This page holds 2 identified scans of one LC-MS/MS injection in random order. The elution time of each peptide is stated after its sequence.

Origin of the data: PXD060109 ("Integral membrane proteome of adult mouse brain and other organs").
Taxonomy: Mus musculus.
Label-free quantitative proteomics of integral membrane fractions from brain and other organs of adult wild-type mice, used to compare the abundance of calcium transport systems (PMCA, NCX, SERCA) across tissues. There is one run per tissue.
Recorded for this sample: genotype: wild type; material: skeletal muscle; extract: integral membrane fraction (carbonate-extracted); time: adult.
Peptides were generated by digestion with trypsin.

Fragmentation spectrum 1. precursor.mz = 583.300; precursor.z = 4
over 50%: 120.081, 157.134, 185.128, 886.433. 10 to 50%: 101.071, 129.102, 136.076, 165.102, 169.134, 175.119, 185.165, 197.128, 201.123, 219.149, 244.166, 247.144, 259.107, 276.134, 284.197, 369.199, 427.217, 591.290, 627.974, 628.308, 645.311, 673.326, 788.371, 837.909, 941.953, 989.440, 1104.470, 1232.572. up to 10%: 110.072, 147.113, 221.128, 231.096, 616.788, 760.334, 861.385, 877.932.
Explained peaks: 175.119 -> y1; 369.199 -> y2; 645.311 -> y4; 760.334 -> y5; 861.385 -> y6; 989.440 -> y7; 1104.470 -> y8; 1232.572 -> y9; 616.788 -> y9++; 673.326 -> y10++; 788.371 -> y12++; 837.909 -> y13++; 886.433 -> y14++; 591.290 -> y14+++; 185.128 -> b2; 284.197 -> b3; 877.932 -> y14-NH3++; 941.953 -> y15-NH3++; 157.134 -> a2; 169.134 -> internal PV-CO; 197.128 -> internal PV; 201.123 -> internal VT; 219.149 -> internal VF-CO; 231.096 -> internal TE; 247.144 -> internal VF; 276.134 -> internal FQ; 427.217 -> internal PVTE; 101.071 -> immonium Q; 110.072 -> immonium H; 120.081 -> immonium F
Suggested sequence: ALVFQPVTELKDQTDFEH(cam)R
Reliability: 90%
Elution time: 104.7 minutes

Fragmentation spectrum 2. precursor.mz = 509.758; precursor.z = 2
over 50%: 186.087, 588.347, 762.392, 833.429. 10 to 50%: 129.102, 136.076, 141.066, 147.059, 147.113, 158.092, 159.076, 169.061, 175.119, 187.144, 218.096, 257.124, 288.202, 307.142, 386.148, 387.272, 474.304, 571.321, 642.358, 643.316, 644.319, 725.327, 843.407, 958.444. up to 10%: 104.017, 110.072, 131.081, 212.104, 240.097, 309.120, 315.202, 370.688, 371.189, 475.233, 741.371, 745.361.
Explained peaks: 175.119 -> y1; 288.202 -> y2; 387.272 -> y3; 474.304 -> y4; 588.347 -> y5; 762.392 -> y6; 833.429 -> y7; 186.087 -> b2; 257.124 -> b3; 571.321 -> y5-NH3; 745.361 -> y6-NH3; 169.061 -> b2-NH3; 240.097 -> b3-NH3; 158.092 -> a2
Suggested sequence: ANAC(pam)NSVIR
Reliability: 90%
Elution time: 34.8 minutes